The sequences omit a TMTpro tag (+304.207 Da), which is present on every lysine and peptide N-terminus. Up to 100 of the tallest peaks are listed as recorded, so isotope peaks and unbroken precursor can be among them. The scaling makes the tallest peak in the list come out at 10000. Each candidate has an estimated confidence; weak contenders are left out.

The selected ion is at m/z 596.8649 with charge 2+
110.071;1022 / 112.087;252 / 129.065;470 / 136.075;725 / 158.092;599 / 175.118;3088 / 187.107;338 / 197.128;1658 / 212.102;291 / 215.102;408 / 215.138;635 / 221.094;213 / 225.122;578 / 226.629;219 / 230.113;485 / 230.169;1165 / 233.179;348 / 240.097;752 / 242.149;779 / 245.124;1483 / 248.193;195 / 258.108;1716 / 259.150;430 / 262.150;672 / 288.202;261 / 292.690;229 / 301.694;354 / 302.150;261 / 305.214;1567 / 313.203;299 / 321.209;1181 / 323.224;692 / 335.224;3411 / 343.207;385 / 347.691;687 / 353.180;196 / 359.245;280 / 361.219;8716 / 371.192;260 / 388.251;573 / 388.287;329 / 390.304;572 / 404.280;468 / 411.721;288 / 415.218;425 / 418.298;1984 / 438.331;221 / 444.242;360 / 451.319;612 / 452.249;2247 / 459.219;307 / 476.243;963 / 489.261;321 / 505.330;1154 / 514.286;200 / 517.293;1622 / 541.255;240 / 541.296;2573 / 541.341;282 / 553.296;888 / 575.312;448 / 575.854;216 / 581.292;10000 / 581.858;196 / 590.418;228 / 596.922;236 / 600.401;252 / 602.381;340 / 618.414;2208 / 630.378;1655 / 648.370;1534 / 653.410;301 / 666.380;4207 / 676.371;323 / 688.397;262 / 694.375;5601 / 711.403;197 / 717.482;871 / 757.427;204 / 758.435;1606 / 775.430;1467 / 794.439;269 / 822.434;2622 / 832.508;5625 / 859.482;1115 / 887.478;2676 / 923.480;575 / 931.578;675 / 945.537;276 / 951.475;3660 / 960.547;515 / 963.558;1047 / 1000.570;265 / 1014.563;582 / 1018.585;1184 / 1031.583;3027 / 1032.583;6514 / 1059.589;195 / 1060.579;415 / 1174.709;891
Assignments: y1 at 175.118, y2 at 262.150, y3 at 361.219, y4 at 476.243, y5 at 575.312, y6 at 688.397, y7 at 775.430, b1 at 418.298, b2 at 505.330, b3 at 618.414, b4 at 717.482, b5 at 832.508, b6 at 931.578, y1-17 at 158.092, y2-17 at 245.124, y3-18 at 343.207, y4-17 at 459.219, y4-17^2+ at 230.113, b3-18 at 600.401, a1 at 390.304, a3 at 590.418, int SLVD at 415.218, immonium R-17 at 112.087, whole tag at 305.214
Candidate sequences:
1. LSLVDVSR - 0.99
Modifications: only the fixed ones
Chemical formula: C46[13C]7H94N12[15N]2O16
Calculated monoisotopic mass: 1191.7148 Da
Precursor mass error: +0.4 ppm
Cleavages seen: 7 of 7
Species: Mus musculus
Order not fixed by the main ion series: none

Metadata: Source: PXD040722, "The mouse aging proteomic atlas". The sample derives from Mus musculus. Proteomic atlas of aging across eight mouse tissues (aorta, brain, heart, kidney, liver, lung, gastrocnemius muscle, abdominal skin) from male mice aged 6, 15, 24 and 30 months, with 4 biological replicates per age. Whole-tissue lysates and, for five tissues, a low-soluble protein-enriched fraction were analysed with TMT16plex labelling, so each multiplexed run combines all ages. Conditions of this sample: strain: C57BL/6J; genotype: wild type; mixed in run: ages 6, 15, 24 and 30 months. Enzymatic digestion was performed using trypsin. Instrument = Orbitrap Fusion Lumos.